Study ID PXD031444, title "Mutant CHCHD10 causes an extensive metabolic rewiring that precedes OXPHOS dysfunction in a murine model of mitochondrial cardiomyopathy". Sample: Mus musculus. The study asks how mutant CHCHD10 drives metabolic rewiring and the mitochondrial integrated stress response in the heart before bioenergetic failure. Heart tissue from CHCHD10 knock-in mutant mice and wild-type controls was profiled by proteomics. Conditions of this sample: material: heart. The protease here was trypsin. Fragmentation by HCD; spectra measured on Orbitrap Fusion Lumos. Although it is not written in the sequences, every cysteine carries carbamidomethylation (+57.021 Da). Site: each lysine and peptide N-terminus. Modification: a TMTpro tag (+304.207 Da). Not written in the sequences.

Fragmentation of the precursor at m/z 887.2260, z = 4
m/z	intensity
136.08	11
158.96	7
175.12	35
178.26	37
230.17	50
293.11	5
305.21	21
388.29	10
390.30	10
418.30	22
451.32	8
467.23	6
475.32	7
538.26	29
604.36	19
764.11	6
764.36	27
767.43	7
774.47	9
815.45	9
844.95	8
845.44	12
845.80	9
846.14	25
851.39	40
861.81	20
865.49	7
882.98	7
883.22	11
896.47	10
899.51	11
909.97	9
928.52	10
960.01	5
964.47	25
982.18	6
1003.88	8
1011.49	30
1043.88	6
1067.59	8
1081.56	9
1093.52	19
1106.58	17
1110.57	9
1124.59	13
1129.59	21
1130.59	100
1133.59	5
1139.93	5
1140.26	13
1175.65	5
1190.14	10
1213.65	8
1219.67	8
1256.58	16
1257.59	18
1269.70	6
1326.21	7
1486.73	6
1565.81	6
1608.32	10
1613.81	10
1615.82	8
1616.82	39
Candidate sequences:
1) LGEYEDVSKVEKYEISPEAYER | near certain, 99%
Precursor mass error: -0.3 ppm
Explained intensity: 48%
Cleavages seen: 17 of 21
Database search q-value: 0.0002
Protein: Tubulin-folding cofactor B (Tbcb, Q9D1E6)
Protein positions: 95-116
Annotation: 136.08 immonium Y, 175.12 y1+, 305.21 whole tag, 390.30 a1+, 418.30 b1+, 467.23 y3+, 475.32 b2+, 538.26 y4+, 604.36 b3+, 764.11 b12+++, 764.36 y6+, 767.43 b4+, 815.45 b9++, 844.95 y11++, 845.44 y11++ M+1, 845.80 y16+++, 846.14 y16+++ M+1, 851.39 y7+, 882.98 p-NH3++++, 883.22 p-NH3++++ M+1, 896.47 b5+, 964.47 y8+, 1011.49 b6+, 1093.52 y9+, 1110.57 b7+, 1124.59 b21+++, 1256.58 y10+, 1257.59 y10+ M+1